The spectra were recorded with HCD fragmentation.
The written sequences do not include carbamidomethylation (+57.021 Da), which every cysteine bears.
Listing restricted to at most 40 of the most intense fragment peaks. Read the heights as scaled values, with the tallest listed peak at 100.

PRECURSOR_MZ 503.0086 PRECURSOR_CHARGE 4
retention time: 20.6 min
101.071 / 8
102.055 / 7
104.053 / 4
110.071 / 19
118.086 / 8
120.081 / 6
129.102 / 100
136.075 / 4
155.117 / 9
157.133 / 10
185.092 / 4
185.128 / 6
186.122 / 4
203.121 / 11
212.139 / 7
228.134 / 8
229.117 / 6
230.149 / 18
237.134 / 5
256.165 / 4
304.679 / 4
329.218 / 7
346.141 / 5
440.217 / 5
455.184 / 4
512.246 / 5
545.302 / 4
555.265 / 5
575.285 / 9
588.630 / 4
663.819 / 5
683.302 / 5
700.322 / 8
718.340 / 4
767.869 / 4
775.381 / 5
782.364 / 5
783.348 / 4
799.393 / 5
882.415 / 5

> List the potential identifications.
TKVMDVHDGKVVSTHEQV
Estimated confidence: 0.99

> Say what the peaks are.
immonium Q (101.071) | immonium E (102.055) | immonium M (104.053) | immonium H (110.071) | y1 (118.086) | b2-H2O (212.139) | y2-H2O (228.134) | y2-NH3 (229.117) | b2 (230.149) | b3 (329.218) | int. VMD (346.141) | int. STHE (455.184) | y4 (512.246) | b5 (575.285) | b16^3 (588.630) | y6-NH3 (683.302) | y6 (700.322) | y14^2 (775.381) | y7-NH3 (782.364) | y7 (799.393)

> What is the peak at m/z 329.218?
Peak at m/z 329.218, assigned b3: the first 3 residues (TKV), charge 1+.

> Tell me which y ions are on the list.
y1, y4, y6, y7 and y14.

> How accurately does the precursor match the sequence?
The calculated m/z comes out at 503.0085, for an error of +0.3 ppm.

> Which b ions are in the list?
b2, b3, b5 and b16.